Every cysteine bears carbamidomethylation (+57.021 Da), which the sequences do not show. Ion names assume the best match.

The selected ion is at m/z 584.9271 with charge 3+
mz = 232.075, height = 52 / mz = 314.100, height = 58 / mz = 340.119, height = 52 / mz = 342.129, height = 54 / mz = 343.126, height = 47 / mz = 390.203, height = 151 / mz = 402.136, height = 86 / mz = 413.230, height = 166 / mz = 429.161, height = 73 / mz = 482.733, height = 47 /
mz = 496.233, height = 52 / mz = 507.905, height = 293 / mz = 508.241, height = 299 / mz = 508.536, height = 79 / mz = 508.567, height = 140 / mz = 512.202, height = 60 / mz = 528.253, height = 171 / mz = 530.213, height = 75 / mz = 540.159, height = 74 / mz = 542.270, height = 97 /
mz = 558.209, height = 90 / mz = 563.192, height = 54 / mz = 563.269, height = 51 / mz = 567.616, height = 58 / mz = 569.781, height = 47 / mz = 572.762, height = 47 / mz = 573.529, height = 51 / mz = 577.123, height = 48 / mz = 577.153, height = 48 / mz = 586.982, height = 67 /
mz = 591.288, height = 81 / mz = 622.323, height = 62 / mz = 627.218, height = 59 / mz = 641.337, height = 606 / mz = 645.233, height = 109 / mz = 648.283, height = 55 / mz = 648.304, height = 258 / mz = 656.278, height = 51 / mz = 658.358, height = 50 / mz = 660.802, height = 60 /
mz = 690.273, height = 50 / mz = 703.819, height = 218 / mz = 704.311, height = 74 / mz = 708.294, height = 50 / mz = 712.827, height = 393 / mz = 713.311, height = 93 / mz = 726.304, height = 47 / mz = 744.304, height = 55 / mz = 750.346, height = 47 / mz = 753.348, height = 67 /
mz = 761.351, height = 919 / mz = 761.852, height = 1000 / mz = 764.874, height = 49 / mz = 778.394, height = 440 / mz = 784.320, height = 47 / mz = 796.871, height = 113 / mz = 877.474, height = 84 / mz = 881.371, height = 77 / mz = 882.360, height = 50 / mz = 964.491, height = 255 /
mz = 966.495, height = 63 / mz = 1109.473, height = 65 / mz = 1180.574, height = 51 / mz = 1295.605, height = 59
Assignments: 761.852 y13++ iso1 | 761.351 y13++ | 641.337 y5 | 778.394 y6 | 712.827 y12++ | 508.241 y13+++ iso1 | 507.905 y13+++ | 648.304 y11++ | 964.491 y8 | 703.819 y12-H2O++ | 528.253 y4 | 413.230 y3 | 796.871 y14++ | 645.233 int. PEDSES | 558.209 int. PEDSE | 877.474 y7 | 704.311 y12-NH3++ | 429.161 int. PEDS | 1295.605 y11 | 342.129 int. PED | 232.075 b2 | 1180.574 y10
First choice: CAPEDSESVHIDTHR
Est. probability: 99%
Modified residues: only the fixed ones | Theoretical neutral mass: 1751.7533 Da | Precursor error: +3.5 ppm | Bonds covered: 11 of 14 | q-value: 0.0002 | Protein: Sodefrin repeats A (B3G3Z6) | Location: 468-482 | Measured neutral mass: 1751.759 Da | Cleavage: one end was not made by the enzyme | Stretches of unproven order: S6-E7, T13-R15

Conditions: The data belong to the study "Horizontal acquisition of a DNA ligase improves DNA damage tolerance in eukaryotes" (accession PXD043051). Derived from Adineta vaga. Experimental condition: material: whole animal soluble protein extract. Proteolytic enzyme: trypsin. Instrument of acquisition: timsTOF Pro.